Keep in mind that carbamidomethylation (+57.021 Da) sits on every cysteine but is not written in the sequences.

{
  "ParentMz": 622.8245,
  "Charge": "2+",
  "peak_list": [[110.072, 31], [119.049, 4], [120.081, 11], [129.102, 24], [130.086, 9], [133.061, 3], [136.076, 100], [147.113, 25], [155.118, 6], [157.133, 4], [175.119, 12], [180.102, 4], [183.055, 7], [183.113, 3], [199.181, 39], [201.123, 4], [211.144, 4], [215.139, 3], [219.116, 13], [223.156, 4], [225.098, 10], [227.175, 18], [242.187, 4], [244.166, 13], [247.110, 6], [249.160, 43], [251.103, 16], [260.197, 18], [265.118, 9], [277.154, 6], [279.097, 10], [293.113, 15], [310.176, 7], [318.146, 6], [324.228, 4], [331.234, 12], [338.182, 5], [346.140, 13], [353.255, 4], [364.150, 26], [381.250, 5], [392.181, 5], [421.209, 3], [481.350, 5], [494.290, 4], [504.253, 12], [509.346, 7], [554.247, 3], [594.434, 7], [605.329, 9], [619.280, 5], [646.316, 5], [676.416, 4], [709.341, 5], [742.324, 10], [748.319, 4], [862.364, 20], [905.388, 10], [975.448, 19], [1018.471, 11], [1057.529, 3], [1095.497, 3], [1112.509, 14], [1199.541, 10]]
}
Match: LILYSTDEYK
Est. probability: 99%
Modifications: none | Formula: C58H89N11O19 | Monoisotopic mass: 1243.6336 Da | Bonds covered: 6 of 9 | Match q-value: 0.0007 | Measured neutral mass: 1243.634 Da
Peak labels: 129.102 y1-H2O; 130.086 y1-NH3; 136.076 imm(Y); 147.113 y1; 199.181 a2; 227.175 b2; 310.176 y2; 421.209 y3-H2O; 554.247 y4; 742.324 y6; 905.388 y7; 1018.471 y8

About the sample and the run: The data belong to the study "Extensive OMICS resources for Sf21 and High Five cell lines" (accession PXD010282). Species listed for the study: Spodoptera frugiperda and Trichoplusia ni. Digestion enzyme: trypsin. Processing: isotope clusters collapsed and converted to charge 1; other peaks left as measured.